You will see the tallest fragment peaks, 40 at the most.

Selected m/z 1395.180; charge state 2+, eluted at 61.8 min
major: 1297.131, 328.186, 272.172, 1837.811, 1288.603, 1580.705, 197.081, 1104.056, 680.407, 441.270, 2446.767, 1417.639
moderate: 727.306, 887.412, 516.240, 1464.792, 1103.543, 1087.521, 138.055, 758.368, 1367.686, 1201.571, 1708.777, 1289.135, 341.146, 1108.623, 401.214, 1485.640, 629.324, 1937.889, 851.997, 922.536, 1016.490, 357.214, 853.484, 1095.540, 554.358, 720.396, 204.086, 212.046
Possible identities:
- IDVLINNAVEQYESNSIEEIDEPR (prob. 99%)
Modified residues: none; Chemical formula: C119H189N31O46; Theoretical neutral mass: 2788.3403 Da; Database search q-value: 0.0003; From protein: 3-oxoacyl-[acyl-carrier-protein] reductase (HID58_042886, A0ABQ8BGB3); Residues: 127-150; Protein's organism: Brassica napus; Neutral mass: 2788.345 Da; Order taken from the database: I1-V3, N6-A8, S16-I17, P23-R24
Fragment annotation:
| m/z | ion |
|---|---|
| 272.172 | y2 |
| 328.186 | b3 |
| 401.214 | y3 |
| 441.270 | b4 |
| 516.240 | y4 |
| 554.358 | b5 |
| 629.324 | y5 |
| 758.368 | y6 |
| 853.484 | b8 |
| 887.412 | y7 |
| 1087.521 | y9 |
| 1201.571 | y10 |
| 1288.603 | y11 |
| 1417.639 | y12 |
| 1580.705 | y13 |
| 1708.777 | y14 |
| 1837.811 | y15 |

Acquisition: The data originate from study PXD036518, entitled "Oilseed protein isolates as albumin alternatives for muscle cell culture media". The sample: organism: Brassica napus; material: rapeseed protein isolate; extract: alkaline extraction, acid precipitation, soluble at pH 7.2, ultrafiltration 3 kDa. Digestion enzyme: trypsin. The instrument was Orbitrap Exploris 480, and the fragmentation method was HCD.